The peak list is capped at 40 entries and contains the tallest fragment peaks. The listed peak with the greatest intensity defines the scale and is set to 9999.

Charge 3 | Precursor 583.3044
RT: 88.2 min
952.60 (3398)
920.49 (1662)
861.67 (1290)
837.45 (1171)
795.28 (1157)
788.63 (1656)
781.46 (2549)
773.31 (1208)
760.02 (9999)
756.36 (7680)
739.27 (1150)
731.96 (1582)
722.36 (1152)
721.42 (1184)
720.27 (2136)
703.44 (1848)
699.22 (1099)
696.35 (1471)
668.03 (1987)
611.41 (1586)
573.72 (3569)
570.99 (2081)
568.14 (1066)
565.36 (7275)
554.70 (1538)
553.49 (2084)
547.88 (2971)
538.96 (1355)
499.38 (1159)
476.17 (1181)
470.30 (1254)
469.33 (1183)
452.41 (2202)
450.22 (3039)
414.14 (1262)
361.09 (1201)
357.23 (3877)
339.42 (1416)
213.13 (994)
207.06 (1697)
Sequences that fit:
  [Carbamidomethyl]-TALALLDRPSEYDAR | favoured
Assigned peaks: [(361.09, "y3"), (414.14, "b4"), (611.41, "y10^2"), (668.03, "y11^2"), (703.44, "y12^2"), (760.02, "y13^2"), (795.28, "y14^2"), (837.45, "y7")]

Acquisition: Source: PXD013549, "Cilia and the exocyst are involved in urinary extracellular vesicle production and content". Organism(s): Canis lupus familiaris. Recorded for this sample: strain: MDCK; material: extracellular vesicles from conditioned medium; medium: MEM with 5% exosome-depleted FBS; extract: ultracentrifugation pellet, tryptic digest. Proteolytic enzyme: trypsin. Data acquired on LTQ Orbitrap Elite. Fragment m/z values are accurate only to about 0.5.